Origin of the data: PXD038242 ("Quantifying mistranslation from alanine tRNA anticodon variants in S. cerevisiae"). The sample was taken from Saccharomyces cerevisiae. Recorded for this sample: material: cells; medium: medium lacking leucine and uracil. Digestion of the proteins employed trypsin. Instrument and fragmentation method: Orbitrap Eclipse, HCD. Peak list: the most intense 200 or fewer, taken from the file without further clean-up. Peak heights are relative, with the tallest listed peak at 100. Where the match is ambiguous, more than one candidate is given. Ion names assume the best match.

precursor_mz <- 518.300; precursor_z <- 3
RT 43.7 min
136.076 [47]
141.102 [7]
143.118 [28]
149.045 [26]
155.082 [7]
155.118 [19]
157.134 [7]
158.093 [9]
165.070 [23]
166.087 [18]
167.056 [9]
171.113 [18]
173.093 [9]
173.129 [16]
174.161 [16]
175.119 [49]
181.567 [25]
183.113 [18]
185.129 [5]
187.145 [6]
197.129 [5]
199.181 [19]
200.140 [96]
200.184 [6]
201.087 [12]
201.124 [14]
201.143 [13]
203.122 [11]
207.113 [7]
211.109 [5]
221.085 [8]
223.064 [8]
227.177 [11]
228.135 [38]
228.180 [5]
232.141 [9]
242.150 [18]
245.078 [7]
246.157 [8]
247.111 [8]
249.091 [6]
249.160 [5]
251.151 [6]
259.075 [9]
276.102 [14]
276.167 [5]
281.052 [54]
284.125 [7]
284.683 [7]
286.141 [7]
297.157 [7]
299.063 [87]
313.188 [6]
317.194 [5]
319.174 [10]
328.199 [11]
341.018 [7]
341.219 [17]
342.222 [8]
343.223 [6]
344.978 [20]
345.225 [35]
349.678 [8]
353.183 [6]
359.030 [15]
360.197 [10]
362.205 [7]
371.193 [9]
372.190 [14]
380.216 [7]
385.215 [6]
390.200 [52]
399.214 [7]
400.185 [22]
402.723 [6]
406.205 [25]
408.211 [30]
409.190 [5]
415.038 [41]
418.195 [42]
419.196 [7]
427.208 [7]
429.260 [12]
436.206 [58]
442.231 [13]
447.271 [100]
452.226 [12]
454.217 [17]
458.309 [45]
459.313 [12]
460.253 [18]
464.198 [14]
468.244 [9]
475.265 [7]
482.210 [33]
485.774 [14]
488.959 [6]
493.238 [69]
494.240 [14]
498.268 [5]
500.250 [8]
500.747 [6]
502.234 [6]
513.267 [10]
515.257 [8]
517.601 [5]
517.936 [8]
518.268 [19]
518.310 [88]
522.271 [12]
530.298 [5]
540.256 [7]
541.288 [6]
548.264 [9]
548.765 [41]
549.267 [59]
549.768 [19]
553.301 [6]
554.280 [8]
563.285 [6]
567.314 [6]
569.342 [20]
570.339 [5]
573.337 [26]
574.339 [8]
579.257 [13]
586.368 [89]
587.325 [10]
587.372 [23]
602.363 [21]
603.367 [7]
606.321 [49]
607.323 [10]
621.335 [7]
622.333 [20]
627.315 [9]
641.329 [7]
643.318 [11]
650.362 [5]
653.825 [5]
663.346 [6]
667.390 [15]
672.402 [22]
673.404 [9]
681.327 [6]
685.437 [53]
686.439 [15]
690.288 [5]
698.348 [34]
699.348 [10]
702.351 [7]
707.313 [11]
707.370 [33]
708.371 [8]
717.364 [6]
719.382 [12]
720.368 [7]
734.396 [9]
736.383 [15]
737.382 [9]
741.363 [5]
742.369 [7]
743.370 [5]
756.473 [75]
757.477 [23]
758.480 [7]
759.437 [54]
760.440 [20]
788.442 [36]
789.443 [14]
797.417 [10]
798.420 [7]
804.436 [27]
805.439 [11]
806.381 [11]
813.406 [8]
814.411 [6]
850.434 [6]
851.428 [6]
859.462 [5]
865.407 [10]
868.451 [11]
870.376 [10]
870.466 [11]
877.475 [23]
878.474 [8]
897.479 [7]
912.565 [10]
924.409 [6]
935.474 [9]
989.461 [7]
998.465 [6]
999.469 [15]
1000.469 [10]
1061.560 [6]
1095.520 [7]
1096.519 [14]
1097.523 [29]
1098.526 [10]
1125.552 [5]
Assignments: 175.119 (y1 +R), 345.225 (y2 +K[Acetyl]), 458.309 (y3 +L), 586.368 (y4 +Q), 685.437 (y5 +V), 756.473 (y6 +A), 912.565 (y8 +GV), 201.087 (b2 +AE), 442.231 (b4 +AK[Acetyl]), 513.267 (b5 +A), 641.329 (b6 +Q), 698.348 (b7 +G), 349.678 (b7 2+), 797.417 (b8 +V), 399.214 (b8 2+), 868.451 (b9 +A), 158.093 (y1-NH3), 328.199 (y2-NH3), 569.342 (y4-NH3), 681.327 (b7-NH3), 475.265 (b10-H2O 2+), 173.093 (a2), 228.135 (int GVA), 313.188 (int AK[Acetyl]A), 341.219 (int VQL), 353.183 (int EAK[Acetyl]-H2O), 371.193 (int EAK[Acetyl]), 143.118 (immonium K(ac)), 342.222 (int VQL iso1), 459.313 (y3 iso1), 587.372 (y4 iso1), 686.439 (y5 iso1), 699.348 (b7 iso1), 757.477 (y6 iso1), 758.480 (y6 iso2), 798.420 (b8 iso1)
Ranking: {"AEAK[Acetyl]AQGVAVQLK[Acetyl]R": "90%"}
Modified residues: acetylation on K4 and acetylation on K13
Theoretical neutral mass: 1551.8733 Da
Backbone bonds with an ion: 11 of 13
Precursor neutral mass: 1551.878 Da